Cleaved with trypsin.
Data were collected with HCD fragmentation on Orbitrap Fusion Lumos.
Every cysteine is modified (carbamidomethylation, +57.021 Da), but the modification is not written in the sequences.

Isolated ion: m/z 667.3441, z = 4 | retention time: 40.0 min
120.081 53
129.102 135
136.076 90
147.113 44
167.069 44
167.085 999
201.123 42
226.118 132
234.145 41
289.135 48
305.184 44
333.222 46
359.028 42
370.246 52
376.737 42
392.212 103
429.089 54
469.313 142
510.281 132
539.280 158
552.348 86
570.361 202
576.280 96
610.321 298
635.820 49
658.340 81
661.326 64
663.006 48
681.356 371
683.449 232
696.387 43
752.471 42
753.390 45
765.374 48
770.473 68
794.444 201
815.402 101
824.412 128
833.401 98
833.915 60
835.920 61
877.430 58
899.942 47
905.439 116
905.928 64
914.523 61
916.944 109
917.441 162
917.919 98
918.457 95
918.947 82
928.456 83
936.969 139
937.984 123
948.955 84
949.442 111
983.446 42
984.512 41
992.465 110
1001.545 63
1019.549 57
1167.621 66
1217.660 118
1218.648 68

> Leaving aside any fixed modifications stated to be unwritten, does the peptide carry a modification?
No, there is none to report.

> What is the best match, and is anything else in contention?
- KGAIVTISSGSCCKPTPQLAAFSASK (confidence 99%)

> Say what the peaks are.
{"y1+": 147.113, "y2+": 234.145, "y3+": 305.184, "y4+": 392.212, "y5+": 539.280, "y6+": 610.321, "y7+": 681.356, "y8+": 794.444, "y10+": 1019.549, "y10++": 510.281, "y12+": 1217.660, "y14++": 753.390, "y15++": 833.401, "y17++": 905.439, "y18++": 948.955, "y19++": 992.465, "b4+": 370.246, "b5+": 469.313, "b6+": 570.361, "b7+": 683.449, "b8+": 770.473, "b10+": 914.523, "b11+": 1001.545, "b13++": 661.326, "b16++": 824.412, "b18++": 936.969, "y1-H2O+": 129.102, "y19-H2O++": 983.446, "b3-H2O++": 120.081, "b6-H2O+": 552.348, "b7-H2O++": 333.222, "b8-H2O+": 752.471, "b8-H2O++": 376.737, "b15-NH3++": 765.374, "b16-H2O++": 815.402, "b18-NH3++": 928.456, "b19-H2O++": 984.512, "int. VT": 201.123, "int. PQ": 226.118, "int. CK": 289.135}

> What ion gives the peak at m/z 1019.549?
Peak m/z 1019.549 -> y10+: the last 10 residues (PQLAAFSASK), charge 1+.

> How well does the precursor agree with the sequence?
The theoretical m/z is 667.3465, which gives an error of -3.5 ppm.

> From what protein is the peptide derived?
Inactive hydroxysteroid dehydrogenase-like protein 1 (HSDL1, Q3SXM5), residues 197 to 222.